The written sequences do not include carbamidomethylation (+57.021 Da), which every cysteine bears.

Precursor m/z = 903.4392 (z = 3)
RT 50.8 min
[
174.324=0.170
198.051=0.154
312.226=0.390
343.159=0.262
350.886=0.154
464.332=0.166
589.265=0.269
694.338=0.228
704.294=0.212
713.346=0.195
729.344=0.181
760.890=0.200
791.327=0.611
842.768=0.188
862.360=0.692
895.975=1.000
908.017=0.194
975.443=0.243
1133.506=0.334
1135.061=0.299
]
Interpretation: VVLVDTTTNDPSYAVSAIASDNEGGGR, probability 0.90
Chemical formula: C113H182N32O45
Monoisotopic mass: 2707.2937 Da
Error: +0.8 ppm
Cleavages seen: 7 of 26
Residues whose order the peaks leave open: V1-L3, V4-V15, S16-A17, N22-R27
Fragment assignments:
mz,ion
862.360,y9
791.327,y8
312.226,b3
1133.506,y12
589.265,y6
975.443,y10
704.294,y7

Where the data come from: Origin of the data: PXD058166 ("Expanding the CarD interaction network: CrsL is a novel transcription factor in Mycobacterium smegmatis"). Sample origin: Mycolicibacterium smegmatis. Conditions of this sample: material: cells; genotype: ApeB-FLAG; treatment: anhydrotetracycline induction; dose: 10 ng/mL anhydrotetracycline; time: stationary phase (24 h); medium: Middlebrook 7H9 with 0.2% glycerol and 0.05% Tween 80; extract: anti-FLAG immunoprecipitation eluate. Enzymatic digestion was performed using trypsin. Run on Orbitrap Fusion Lumos, fragmented with HCD.